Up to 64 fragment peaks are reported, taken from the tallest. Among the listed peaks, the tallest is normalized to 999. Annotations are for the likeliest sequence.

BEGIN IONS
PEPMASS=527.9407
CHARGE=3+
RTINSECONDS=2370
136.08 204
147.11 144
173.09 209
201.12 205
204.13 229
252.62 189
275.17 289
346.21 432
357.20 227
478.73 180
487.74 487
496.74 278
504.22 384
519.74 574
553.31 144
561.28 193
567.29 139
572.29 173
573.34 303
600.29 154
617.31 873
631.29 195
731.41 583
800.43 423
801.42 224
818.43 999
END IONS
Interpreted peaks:
  147.11 y1
  204.13 y2
  275.17 y3
  346.21 y4
  573.34 y6
  731.41 y8
  818.43 y9
  504.22 b3
  252.62 b3(2+)
  617.31 b4
  357.20 y8-H2O(2+)
  800.43 y9-H2O
  553.31 b4-CH4SO
Peptide matches: {"K(gg)NM(ox)LFSGTNIAAGK": "99%"}
Modified residues: a diglycine remnant of ubiquitin on K1 and oxidation on M3; Elemental formula: C67H112N20O22S; Error: +1.4 ppm; Share of listed intensity explained: 62%; Bond coverage: 9 of 13; Measured neutral mass: 1580.800 Da; Order not fixed by the main ion series: K1-M3, G7-T8, N9-I10

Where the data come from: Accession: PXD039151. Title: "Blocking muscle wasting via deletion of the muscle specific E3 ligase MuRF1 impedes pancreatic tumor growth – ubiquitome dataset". The sample was obtained from Mus musculus. Proteolytic enzyme: trypsin. Tandem mass spectra were obtained on Orbitrap Fusion Lumos by means of HCD fragmentation.